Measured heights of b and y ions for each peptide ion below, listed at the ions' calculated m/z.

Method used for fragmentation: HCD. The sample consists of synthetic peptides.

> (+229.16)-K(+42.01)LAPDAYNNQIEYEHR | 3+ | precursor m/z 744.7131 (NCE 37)
175.119(30%) y1
257.184(3%) b2^2+
292.702(6%) b3^2+
312.178(34%) y2
398.742(3%) b5^2+
400.276(37%) b1
441.220(7%) y3
513.360(45%) b2
584.397(100%) b3
604.284(23%) y4
629.835(2%) b9^2+
733.326(37%) y5
796.477(60%) b5
846.410(27%) y6
867.514(59%) b6
974.469(8%) y7
1030.577(10%) b7
1088.512(9%) y8
1144.620(5%) b8
1202.555(8%) y9

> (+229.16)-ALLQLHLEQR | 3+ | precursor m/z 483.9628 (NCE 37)
175.119(19%) y1
301.207(24%) b1
303.178(50%) y2
341.685(40%) y5^2+
398.227(3%) y6^2+
414.291(87%) b2
432.220(31%) y3
453.292(12%) b6^2+
509.834(3%) b7^2+
518.799(2%) y8^2+
527.375(88%) b3
545.304(90%) y4
574.355(4%) b8^2+
575.341(1%) y9^2+
638.385(1%) b9^2+
655.434(100%) b4
682.363(67%) y5
768.518(38%) b5
795.447(24%) y6
923.506(8%) y7
1036.590(3%) y8

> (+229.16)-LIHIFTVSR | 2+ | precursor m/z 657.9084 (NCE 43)
175.119(56%) y1
262.151(13%) y2
343.254(100%) b1
353.744(13%) b4^2+
361.219(7%) y3
427.279(4%) b5^2+
456.338(72%) b2
462.267(11%) y4
593.397(82%) b3
609.336(24%) y5
706.481(14%) b4
722.420(21%) y6
853.550(5%) b5
859.478(30%) y7
972.562(15%) y8

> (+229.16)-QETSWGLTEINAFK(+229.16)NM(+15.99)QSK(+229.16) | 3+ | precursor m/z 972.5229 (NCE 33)
358.229(100%) b1
376.276(50%) y1
463.308(50%) y2
487.271(100%) b2
588.319(50%) b3
675.351(100%) b4
827.971(50%) y10^2+
861.430(50%) b5
918.452(50%) b6
1031.536(50%) b7
1032.562(100%) b14^2+
1089.583(50%) b15^2+